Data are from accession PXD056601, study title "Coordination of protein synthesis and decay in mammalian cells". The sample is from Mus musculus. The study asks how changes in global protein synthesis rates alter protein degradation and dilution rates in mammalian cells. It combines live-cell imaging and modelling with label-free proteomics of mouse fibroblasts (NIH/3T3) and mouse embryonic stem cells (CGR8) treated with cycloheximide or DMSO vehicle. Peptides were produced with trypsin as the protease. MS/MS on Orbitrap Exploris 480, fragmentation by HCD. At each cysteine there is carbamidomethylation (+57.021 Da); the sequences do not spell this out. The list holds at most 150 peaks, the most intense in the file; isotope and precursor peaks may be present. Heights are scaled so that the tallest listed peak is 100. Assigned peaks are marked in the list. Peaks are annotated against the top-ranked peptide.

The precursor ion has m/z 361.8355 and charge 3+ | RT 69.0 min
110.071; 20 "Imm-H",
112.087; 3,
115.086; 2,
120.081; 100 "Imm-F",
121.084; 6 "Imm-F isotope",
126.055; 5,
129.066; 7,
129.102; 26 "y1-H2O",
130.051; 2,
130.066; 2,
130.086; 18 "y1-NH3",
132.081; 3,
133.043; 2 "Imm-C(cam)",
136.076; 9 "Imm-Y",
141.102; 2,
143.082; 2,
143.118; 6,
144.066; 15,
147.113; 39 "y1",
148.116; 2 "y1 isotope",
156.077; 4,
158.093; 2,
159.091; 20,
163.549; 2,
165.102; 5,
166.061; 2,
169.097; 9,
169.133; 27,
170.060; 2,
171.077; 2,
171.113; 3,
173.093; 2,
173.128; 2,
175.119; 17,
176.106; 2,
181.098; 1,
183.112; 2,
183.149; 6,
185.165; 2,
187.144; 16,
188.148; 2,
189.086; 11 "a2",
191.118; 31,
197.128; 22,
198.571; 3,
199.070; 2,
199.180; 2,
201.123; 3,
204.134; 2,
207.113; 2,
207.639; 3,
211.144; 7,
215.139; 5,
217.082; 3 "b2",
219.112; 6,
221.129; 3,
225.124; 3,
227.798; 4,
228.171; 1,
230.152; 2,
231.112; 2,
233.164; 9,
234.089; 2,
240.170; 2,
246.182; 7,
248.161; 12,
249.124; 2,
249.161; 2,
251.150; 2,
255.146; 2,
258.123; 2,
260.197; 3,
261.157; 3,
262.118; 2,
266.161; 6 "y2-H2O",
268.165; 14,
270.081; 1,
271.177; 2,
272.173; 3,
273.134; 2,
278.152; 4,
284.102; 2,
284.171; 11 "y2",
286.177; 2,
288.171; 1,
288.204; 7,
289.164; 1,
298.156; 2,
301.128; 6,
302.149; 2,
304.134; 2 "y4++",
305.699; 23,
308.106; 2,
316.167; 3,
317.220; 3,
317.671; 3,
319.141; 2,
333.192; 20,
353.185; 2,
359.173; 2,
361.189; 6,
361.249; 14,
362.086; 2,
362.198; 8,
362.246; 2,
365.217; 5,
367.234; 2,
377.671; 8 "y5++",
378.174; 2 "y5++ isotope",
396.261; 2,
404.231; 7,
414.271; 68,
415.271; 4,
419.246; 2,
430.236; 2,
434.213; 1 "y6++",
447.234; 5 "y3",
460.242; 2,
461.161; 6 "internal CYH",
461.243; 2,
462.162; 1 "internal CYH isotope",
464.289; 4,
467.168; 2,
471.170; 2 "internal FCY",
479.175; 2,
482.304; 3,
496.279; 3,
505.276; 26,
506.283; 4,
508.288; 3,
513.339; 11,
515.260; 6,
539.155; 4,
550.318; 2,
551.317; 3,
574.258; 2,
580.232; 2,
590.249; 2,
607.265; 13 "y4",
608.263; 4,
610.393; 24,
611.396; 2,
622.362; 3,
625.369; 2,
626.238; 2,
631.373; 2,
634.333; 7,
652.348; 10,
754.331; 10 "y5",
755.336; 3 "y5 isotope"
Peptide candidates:
  DTLFCYHK 0.99
PTMs: only the fixed ones; Calculated monoisotopic mass: 1082.4855 Da; Intensity explained: 30%; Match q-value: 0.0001; Protein: RNA cytidine acetyltransferase (Nat10, Q8K224); Residues: 513-520; Species: Mus musculus; Observed mass: 1082.485 Da; Residues whose order the peaks leave open: D1-T2